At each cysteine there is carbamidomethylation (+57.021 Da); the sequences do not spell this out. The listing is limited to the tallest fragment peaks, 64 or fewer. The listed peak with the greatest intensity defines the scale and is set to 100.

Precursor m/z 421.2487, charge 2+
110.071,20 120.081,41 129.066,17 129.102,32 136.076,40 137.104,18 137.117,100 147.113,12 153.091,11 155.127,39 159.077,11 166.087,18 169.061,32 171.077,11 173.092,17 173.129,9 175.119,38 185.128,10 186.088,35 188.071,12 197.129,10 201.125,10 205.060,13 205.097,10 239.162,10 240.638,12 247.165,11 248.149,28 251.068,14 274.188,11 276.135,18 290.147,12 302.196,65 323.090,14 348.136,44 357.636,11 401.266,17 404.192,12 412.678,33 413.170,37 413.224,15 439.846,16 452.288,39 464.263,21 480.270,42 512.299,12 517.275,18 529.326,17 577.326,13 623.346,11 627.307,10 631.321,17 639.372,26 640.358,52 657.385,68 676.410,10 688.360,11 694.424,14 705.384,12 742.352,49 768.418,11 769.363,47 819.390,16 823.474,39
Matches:
- K[Label:13C(6)15N(2)]FGAQFK[Label:13C(6)15N(2)]: 40%
- another sequence or form: 60%
Explained peaks: 120.081 (Imm-F) | 137.117 (y1-18) | 155.127 (y1) | 302.196 (y2) | 413.224 (y3-17) | 688.360 (y6-17) | 705.384 (y6)

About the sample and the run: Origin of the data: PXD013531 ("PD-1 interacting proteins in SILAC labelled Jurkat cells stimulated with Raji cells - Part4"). The sample was sourced from Homo sapiens. The sample: strain: Jurkat T cells with heavy-labelled Raji B cells; material: PD-1-OST affinity-purified complexes from cell lysate; extract: Strep-Tactin affinity purification. The proteins were cleaved with trypsin. The measurements were made on Orbitrap Fusion Lumos. Fragment peaks have been charge-reduced to 1+ wherever their charge could be determined.